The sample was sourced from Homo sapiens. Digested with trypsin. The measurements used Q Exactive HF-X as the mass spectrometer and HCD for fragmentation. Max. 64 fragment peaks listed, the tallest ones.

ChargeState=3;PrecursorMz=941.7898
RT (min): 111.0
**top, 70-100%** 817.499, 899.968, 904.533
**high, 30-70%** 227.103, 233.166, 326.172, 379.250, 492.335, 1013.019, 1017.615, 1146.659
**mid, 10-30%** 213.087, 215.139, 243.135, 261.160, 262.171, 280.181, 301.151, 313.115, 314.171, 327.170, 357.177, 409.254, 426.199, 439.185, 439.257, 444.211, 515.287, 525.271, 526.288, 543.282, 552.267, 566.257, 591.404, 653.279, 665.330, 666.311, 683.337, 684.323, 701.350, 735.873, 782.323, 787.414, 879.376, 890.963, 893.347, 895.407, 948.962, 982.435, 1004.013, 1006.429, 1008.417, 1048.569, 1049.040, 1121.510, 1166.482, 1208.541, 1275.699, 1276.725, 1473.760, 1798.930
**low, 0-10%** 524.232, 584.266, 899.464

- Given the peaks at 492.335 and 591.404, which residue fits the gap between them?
  Peak-to-peak difference 99.069; matches valine (V), residue mass 99.068.

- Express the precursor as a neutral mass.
  Neutral mass = 3 × (m/z − 1.00728) = 2822.348 Da.

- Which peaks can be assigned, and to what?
  280.18 y2 | 379.25 y3 | 492.34 y4 | 591.40 y5 | 817.50 y7 | 409.25 y7²⁺ | 904.53 y8 | 1017.62 y9 | 1146.66 y10 | 1275.70 y11 | 948.96 y16²⁺ | 243.14 b2 | 357.18 b3 | 444.21 b4 | 543.28 b5 | 701.35 b7 | 262.17 y2-H2O | 1473.76 y13-H3PO4 | 1798.93 y16-H3PO4 | 899.97 y16-H3PO4²⁺ | 1013.02 y18-H3PO4²⁺ | 426.20 b4-H2O | 525.27 b5-H2O | 683.34 b7-H2O | 684.32 b7-NH3 | 1121.51 b11-H2O | 215.14 a2 | 515.29 a5 | 213.09 int PD | 227.10 int PE | 301.15 int NSV | 326.17 int PDI | 439.19 int PEPD | 439.26 int PEVI | 552.27 int PEPDI

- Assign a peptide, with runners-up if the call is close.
  LENSVSAPEPDIS[+79.9663]EEELSPEVIVEK[+4.0251]
Probability correct: 99%

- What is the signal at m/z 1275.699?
  What appears at m/z 1275.699 is y11, namely the last 11 residues (EELSPEVIVEK), charge 1+.